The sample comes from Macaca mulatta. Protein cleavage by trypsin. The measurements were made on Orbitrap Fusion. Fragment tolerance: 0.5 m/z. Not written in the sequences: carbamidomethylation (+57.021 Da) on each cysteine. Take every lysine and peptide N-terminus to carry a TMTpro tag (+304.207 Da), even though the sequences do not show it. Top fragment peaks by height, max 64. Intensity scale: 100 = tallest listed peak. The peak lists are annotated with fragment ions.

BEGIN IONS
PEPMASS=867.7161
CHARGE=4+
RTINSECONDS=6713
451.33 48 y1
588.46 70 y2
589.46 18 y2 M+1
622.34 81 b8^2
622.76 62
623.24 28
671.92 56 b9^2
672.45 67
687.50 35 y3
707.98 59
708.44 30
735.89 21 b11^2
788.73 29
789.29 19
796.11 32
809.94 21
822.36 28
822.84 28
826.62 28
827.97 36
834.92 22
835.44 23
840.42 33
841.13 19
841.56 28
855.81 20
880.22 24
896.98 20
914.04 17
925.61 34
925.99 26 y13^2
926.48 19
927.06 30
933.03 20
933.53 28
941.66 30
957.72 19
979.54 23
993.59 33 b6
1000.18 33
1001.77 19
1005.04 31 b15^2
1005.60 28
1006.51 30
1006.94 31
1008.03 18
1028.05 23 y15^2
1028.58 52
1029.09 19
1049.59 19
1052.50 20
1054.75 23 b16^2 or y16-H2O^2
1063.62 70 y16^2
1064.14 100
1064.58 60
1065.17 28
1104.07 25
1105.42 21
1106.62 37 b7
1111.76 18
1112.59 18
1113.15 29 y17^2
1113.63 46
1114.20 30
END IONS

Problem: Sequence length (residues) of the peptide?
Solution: 25 residues long.

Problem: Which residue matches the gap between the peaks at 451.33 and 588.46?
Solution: Measured gap 137.13 versus residue mass 137.06: a match to histidine (H).

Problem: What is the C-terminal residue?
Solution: Lysine, K.

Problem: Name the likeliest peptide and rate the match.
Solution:
1. ISQACELHVAGFDFEVLNEGFLVHK, probability 99%

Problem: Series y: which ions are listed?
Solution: y1, y2, y3, y13, y15, y16 and y17.

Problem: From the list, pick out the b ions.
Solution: b6, b7, b8, b9, b11 and b15.

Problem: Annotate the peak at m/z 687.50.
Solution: Peak m/z 687.50 -> y3: the last 3 residues (VHK), charge 1+.